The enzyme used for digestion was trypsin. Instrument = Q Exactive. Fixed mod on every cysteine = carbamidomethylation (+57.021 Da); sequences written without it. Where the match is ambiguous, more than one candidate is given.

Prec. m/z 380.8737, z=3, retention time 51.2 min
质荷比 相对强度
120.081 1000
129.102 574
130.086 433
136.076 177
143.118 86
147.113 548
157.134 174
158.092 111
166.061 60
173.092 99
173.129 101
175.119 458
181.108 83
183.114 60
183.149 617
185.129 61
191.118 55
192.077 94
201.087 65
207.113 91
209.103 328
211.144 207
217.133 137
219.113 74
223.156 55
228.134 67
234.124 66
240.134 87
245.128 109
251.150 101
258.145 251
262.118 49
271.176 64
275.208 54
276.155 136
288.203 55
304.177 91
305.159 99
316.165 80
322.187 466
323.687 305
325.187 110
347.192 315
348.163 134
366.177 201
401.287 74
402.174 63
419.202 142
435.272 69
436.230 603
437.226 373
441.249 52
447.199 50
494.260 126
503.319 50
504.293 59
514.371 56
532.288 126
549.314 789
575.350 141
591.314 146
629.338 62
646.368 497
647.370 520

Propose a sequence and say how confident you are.
1. LAHLDPFAEK (99%)

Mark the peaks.
120.08 imm(F); 129.10 y1-H2O+; 147.11 y1+; 322.19 b3+; 130.09 y1-NH3+; 347.19 y3+; 258.15 y2-H2O+; 366.18 internal HLD; 157.13 a2+; 591.31 y5+; 276.16 y2+; 532.29 b5-H2O+; 494.26 y4+; 304.18 b3-H2O+; 316.17 internal PFA; 435.27 b4+; 629.34 b6-H2O+; 185.13 b2+

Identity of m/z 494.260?
The ion y4+ gives the peak at m/z 494.260; it corresponds to the last 4 residues (FAEK), charge 1+.

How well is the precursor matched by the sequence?
theoretical_mz=380.8731; error=+1.5 ppm.